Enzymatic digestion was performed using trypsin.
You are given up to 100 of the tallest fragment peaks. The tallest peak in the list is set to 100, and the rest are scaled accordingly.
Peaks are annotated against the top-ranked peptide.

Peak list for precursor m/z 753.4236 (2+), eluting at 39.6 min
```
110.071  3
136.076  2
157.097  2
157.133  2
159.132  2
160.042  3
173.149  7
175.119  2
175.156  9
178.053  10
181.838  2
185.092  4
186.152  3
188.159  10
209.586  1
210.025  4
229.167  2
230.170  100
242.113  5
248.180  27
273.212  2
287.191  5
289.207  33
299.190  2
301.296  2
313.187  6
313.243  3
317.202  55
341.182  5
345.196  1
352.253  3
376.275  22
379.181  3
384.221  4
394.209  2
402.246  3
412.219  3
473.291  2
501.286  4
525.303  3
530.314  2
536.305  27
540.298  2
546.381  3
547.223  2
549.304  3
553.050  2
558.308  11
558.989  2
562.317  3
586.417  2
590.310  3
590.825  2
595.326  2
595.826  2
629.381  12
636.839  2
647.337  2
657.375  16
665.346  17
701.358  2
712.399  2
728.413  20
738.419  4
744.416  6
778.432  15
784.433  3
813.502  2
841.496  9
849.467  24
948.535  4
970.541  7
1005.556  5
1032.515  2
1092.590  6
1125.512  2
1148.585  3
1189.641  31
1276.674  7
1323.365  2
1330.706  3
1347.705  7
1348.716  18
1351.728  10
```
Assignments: y1 at 376.28 | y2 at 536.31 | y3 at 665.35 | y4 at 778.43 | y5 at 849.47 | y6 at 948.54 | y7 at 1005.56 | y8 at 1092.59 | y9 at 1189.64 | y9²⁺ at 595.33 | b1 at 317.20 | b3 at 501.29 | b4 at 558.31 | b5 at 657.38 | b6 at 728.41 | b7 at 841.50 | b8 at 970.54 | y3-H2O at 647.34 | b4-H2O at 540.30 | a1 at 289.21 | a3 at 473.29 | a4 at 530.31 | a5 at 629.38 | a7 at 813.50 | prec-H2O²⁺ at 744.42 | int(GV) at 157.10 | int(PS) at 185.09 | int(PSG) at 242.11 | int(PSGV) at 341.18 | int(PSGVA) at 412.22 | int(PSGVAL) at 525.30 | whole tag at 230.17 | y9²⁺ 13C at 595.83
Call: (+229.16)-SPSGVALEC(+57.02)K(+229.16) [firm, 99%]
Mods: a TMT 6/10/11-plex tag on the N-terminus, carbamidomethylation on C9 and a TMT 6/10/11-plex tag on K10
Calculated monoisotopic mass: 1504.8325 Da
Share of listed intensity explained: 68%
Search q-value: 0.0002
Precursor neutral mass: 1504.833 Da
Residues the ladder does not order: none